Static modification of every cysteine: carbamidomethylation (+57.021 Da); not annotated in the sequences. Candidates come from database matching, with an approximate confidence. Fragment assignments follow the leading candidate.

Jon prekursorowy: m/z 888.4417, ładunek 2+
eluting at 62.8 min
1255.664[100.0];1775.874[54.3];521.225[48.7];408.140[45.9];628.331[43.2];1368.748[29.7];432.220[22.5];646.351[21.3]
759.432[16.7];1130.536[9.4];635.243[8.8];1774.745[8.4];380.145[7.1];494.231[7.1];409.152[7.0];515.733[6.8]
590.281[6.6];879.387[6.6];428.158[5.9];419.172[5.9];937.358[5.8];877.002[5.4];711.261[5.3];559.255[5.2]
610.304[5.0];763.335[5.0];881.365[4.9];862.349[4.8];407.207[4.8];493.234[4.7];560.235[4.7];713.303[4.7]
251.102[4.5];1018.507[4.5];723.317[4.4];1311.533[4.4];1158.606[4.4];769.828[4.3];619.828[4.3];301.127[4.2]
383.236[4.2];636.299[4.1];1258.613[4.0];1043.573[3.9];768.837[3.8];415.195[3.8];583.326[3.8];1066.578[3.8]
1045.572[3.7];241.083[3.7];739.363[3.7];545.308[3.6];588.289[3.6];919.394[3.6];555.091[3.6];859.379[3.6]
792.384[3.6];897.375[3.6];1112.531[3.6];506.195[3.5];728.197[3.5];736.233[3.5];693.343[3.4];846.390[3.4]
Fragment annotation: 432.22 y4, 545.31 y5 +I, 646.35 y6 +T, 759.43 y7 +I, 1158.61 y11, 1255.66 y12 +P, 628.33 y12^2+, 1368.75 y13 +L, 408.14 b3 +N[+0.9840]YE, 521.23 b4 +L, 1130.54 b10, 415.20 y4-NH3, 619.83 y12-NH3^2+, 1112.53 b10-H2O, 251.10 a2, 380.15 a3, 1775.87 precursor
Interpretation: N[+0.9840]YELPDGQVITIGAER (confidence 0.90)
Elemental formula: C77H122N20O28; Calculated mass: 1774.8737 Da; Mass error: -2.8 ppm; Backbone bonds with an ion: 7 of 15

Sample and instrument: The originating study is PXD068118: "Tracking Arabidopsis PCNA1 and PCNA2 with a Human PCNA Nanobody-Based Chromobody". The sample comes from Arabidopsis thaliana. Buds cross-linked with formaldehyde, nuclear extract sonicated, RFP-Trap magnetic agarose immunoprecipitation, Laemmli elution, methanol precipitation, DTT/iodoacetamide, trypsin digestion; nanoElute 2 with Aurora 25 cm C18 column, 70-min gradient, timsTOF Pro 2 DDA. Sample details: material: flower buds; treatment: pull-down with RFP-Trap; extract: formaldehyde cross-linked RFP-Trap immunoprecipitate. The digest was prepared with trypsin. Run on timsTOF Pro 2.